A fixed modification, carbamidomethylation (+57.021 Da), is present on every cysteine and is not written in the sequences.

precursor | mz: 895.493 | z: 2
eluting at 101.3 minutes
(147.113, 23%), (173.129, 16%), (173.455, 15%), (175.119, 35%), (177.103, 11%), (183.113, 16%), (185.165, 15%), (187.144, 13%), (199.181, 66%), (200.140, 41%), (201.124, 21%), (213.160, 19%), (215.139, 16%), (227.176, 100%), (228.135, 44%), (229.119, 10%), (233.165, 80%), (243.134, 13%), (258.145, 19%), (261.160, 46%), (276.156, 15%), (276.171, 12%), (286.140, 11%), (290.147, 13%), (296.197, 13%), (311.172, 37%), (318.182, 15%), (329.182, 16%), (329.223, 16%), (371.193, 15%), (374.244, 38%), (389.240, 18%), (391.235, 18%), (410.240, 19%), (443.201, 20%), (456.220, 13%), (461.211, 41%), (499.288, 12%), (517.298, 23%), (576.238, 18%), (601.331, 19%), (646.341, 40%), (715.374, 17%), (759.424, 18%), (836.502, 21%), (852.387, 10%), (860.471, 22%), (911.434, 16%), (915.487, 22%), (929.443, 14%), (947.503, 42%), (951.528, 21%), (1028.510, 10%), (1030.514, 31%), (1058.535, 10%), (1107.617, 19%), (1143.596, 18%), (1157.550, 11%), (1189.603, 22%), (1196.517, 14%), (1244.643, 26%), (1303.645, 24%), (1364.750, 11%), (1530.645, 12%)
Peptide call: ILFLNNQSTIEQLEK
ID confidence: 99%
Competing matches: nothing close
Elemental formula: C80H132N20O26
Monoisotopic mass: 1788.9622 Da
Bonds covered: 12 of 14
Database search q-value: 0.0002
From protein: Chromosome partition protein Smc (smc, Q8REH4)
Species: Fusobacterium nucleatum
Precursor neutral mass: 1788.971 Da
Residues whose order the peaks leave open: N6-Q7
Ions assigned:
(147.113, 23%) <y1>, (173.129, 16%) <?>, (173.455, 15%) <?>, (175.119, 35%) <?>, (177.103, 11%) <?>, (183.113, 16%) <?>, (185.165, 15%) <?>, (187.144, 13%) <?>, (199.181, 66%) <a2>, (200.140, 41%) <?>, (201.124, 21%) <?>, (213.160, 19%) <?>, (215.139, 16%) <?>, (227.176, 100%) <b2>, (228.135, 44%) <?>, (229.119, 10%) <?>, (233.165, 80%) <?>, (243.134, 13%) <?>, (258.145, 19%) <y2-H2O>, (261.160, 46%) <?>, (276.156, 15%) <y2>, (276.171, 12%) <?>, (286.140, 11%) <?>, (290.147, 13%) <?>, (296.197, 13%) <?>, (311.172, 37%) <?>, (318.182, 15%) <?>, (329.182, 16%) <?>, (329.223, 16%) <?>, (371.193, 15%) <int IEQ>, (374.244, 38%) <b3>, (389.240, 18%) <y3>, (391.235, 18%) <?>, (410.240, 19%) <?>, (443.201, 20%) <?>, (456.220, 13%) <?>, (461.211, 41%) <?>, (499.288, 12%) <y4-H2O>, (517.298, 23%) <y4>, (576.238, 18%) <?>, (601.331, 19%) <?>, (646.341, 40%) <y5>, (715.374, 17%) <?>, (759.424, 18%) <y6>, (836.502, 21%) <?>, (852.387, 10%) <?>, (860.471, 22%) <y7>, (911.434, 16%) <?>, (915.487, 22%) <?>, (929.443, 14%) <?>, (947.503, 42%) <y8>, (951.528, 21%) <?>, (1028.510, 10%) <?>, (1030.514, 31%) <?>, (1058.535, 10%) <y9-NH3>, (1107.617, 19%) <?>, (1143.596, 18%) <?>, (1157.550, 11%) <?>, (1189.603, 22%) <y10>, (1196.517, 14%) <?>, (1244.643, 26%) <?>, (1303.645, 24%) <y11>, (1364.750, 11%) <?>, (1530.645, 12%) <?>

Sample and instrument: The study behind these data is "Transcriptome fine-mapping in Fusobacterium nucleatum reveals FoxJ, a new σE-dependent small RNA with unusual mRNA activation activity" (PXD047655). Taxonomy: Fusobacterium nucleatum subsp. nucleatum ATCC 23726. Sample details: strain: ATCC 23726; material: cells; genome: NZ_CP028109.1. Proteins were proteolysed with trypsin. The mass spectrometer used was Orbitrap Fusion, with HCD as the fragmentation method.